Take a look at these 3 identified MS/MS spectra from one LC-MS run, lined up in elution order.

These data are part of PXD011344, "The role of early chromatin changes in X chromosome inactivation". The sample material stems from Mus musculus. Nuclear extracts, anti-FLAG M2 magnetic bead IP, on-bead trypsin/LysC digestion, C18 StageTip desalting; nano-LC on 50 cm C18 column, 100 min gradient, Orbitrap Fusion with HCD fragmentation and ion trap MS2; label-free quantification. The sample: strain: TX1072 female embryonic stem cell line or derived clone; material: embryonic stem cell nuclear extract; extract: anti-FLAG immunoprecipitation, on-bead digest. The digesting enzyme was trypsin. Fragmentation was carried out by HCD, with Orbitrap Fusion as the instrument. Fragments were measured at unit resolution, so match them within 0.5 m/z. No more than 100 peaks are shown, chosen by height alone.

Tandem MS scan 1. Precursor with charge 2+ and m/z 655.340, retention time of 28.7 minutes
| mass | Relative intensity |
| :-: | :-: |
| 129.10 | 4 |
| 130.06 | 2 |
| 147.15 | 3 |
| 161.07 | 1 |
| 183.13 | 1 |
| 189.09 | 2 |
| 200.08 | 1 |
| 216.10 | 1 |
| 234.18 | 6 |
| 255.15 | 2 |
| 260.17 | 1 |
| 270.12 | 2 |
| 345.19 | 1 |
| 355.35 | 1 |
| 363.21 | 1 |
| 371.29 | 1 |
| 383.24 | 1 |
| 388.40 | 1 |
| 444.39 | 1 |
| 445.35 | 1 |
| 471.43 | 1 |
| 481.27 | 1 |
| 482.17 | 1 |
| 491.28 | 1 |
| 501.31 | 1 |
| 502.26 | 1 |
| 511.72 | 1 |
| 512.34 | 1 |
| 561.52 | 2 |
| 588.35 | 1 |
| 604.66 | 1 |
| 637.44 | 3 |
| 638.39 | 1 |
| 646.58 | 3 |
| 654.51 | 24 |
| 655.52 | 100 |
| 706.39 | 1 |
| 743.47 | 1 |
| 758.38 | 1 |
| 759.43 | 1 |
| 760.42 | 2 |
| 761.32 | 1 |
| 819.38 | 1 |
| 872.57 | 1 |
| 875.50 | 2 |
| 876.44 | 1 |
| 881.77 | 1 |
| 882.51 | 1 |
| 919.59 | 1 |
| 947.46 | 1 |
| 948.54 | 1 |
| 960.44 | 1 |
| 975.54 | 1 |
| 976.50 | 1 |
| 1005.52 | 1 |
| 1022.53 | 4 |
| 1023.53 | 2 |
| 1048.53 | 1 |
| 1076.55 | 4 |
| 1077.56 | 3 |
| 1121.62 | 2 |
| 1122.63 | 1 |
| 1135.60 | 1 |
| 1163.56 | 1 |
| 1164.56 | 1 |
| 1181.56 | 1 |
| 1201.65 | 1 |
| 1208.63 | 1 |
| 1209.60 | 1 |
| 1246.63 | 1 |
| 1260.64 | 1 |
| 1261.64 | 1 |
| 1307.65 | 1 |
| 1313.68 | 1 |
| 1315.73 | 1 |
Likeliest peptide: TSVFDRLGAESK, high
Residues the ladder does not order: G8-A9
What each peak is: {"129.10": "y(1)-18", "147.15": "y(1)", "161.07": "a(2)", "189.09": "b(2)", "216.10": "y(2)-18", "234.18": "y(2)", "260.17": "a(3)", "270.12": "b(3)-18", "345.19": "y(3)-18", "363.21": "y(3)", "491.28": "y(5)", "511.72": "y(9)^2+", "561.52": "y(10)^2+", "646.58": "precursor-18^2+", "706.39": "b(6)", "760.42": "y(7)", "761.32": "y(7) iso1", "819.38": "b(7)", "875.50": "y(8)", "919.59": "a(9)", "947.46": "b(9)", "948.54": "b(9) iso1", "1005.52": "y(9)-17", "1022.53": "y(9)", "1023.53": "y(9) iso1", "1048.53": "a(10)", "1076.55": "b(10)", "1077.56": "b(10) iso1", "1121.62": "y(10)", "1122.63": "y(10) iso1", "1135.60": "a(11)", "1163.56": "b(11)", "1164.56": "b(11) iso1", "1208.63": "y(11)"}

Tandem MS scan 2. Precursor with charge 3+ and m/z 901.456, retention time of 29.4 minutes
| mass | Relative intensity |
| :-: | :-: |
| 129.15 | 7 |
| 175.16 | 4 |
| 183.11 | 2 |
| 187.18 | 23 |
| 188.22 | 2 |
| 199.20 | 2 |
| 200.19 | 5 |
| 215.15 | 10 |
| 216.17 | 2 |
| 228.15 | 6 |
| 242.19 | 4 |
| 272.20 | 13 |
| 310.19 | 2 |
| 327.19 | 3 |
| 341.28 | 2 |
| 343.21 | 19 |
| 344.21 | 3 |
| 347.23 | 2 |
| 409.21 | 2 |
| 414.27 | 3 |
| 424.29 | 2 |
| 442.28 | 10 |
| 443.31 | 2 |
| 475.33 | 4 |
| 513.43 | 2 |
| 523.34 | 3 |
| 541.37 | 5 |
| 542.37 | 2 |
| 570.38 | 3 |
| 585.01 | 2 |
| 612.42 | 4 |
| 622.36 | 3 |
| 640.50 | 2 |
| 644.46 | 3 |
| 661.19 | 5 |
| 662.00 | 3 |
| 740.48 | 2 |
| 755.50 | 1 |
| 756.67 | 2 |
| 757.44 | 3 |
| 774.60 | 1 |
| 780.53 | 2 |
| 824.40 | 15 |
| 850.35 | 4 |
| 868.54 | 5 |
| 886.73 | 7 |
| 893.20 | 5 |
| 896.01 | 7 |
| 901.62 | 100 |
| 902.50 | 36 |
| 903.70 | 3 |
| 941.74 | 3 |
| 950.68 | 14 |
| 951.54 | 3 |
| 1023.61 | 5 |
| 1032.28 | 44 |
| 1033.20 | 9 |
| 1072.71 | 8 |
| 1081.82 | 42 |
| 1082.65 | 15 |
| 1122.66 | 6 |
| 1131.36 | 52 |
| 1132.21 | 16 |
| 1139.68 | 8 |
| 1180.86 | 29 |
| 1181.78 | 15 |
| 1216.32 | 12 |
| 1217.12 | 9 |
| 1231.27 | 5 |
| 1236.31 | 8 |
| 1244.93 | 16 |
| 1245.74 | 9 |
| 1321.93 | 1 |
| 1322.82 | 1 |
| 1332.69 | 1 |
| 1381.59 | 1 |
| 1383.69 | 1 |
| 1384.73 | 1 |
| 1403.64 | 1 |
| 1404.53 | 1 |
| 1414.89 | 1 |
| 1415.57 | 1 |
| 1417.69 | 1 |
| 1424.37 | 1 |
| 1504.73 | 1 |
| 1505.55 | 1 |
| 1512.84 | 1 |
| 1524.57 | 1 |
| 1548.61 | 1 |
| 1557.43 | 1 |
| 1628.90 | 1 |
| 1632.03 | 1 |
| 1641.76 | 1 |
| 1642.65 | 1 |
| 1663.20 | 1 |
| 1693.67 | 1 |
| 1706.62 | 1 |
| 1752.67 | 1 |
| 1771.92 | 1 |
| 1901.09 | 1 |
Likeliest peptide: TLQVVVYEEEEEDGTLKQHKEAK, high
Residues the ladder does not order: T1-L2, E12-D13, T15-L16, Q18-H19, E21-K23
What each peak is: {"129.15": "y(1)-18", "187.18": "a(2)", "200.19": "y(2)-18", "215.15": "b(2)", "343.21": "b(3)", "347.23": "y(3)", "414.27": "a(4)", "424.29": "b(4)-18", "442.28": "b(4)", "443.31": "b(4) iso1", "475.33": "y(4)", "513.43": "a(5)", "523.34": "b(5)-18", "541.37": "b(5)", "542.37": "b(5) iso1", "570.38": "y(10)^2+", "622.36": "b(6)-18", "640.50": "b(6)", "740.48": "y(6)", "824.40": "y(21)-18^3+ or y(21)-17^3+", "868.54": "y(7)", "950.68": "y(16)^2+", "1032.28": "y(17)^2+", "1072.71": "y(18)-18^2+", "1081.82": "y(18)^2+", "1082.65": "y(9)", "1131.36": "y(19)^2+", "1139.68": "y(10)", "1180.86": "y(20)^2+", "1244.93": "y(21)^2+", "1383.69": "y(12)", "1384.73": "y(12) iso1", "1512.84": "y(13)", "1641.76": "y(14)", "1642.65": "y(14) iso1"}

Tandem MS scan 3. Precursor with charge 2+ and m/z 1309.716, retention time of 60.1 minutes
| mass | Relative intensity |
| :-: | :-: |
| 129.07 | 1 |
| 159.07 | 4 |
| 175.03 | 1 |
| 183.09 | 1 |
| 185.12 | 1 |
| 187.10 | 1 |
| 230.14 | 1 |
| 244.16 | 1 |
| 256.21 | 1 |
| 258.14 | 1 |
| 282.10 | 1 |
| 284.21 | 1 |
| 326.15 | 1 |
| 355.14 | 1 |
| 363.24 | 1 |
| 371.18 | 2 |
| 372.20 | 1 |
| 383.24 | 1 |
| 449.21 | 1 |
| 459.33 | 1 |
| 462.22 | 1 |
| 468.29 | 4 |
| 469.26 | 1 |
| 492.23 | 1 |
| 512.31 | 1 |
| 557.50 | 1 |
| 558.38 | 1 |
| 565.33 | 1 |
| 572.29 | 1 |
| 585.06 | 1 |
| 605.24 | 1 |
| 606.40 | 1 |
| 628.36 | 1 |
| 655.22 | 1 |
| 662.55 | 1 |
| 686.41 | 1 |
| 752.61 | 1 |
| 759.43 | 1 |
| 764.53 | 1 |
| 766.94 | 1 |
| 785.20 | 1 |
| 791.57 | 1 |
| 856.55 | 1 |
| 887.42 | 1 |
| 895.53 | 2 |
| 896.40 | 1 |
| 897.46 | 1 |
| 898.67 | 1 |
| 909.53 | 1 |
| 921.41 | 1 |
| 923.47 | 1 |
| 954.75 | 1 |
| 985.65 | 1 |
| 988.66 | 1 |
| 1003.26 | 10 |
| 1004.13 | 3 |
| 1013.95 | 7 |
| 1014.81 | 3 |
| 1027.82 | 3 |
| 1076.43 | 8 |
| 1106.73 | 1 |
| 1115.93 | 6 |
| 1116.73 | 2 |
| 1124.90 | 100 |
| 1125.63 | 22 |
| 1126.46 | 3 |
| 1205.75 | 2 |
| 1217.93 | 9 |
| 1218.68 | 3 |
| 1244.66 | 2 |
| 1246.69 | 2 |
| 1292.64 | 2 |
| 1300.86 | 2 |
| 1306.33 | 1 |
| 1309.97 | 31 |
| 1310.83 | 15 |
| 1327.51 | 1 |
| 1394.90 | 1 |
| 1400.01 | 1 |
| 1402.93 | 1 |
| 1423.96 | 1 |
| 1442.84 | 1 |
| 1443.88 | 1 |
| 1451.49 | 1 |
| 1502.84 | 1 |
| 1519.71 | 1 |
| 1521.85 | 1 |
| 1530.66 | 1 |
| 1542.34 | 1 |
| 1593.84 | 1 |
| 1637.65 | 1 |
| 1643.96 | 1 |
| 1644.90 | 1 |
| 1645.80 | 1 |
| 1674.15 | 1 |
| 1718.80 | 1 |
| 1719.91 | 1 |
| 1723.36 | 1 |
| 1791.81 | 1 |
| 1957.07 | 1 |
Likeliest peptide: IAWPPPAELGGSGSALEEGIKVSKPK, fairly high
Residues the ladder does not order: I1-A2, P6-K26
What each peak is: {"159.07": "imm(W)", "468.29": "b(4)", "469.26": "b(4) iso1", "1027.82": "y(21)^2+", "1076.43": "y(22)^2+", "1124.90": "y(23)^2+", "1217.93": "y(24)^2+"}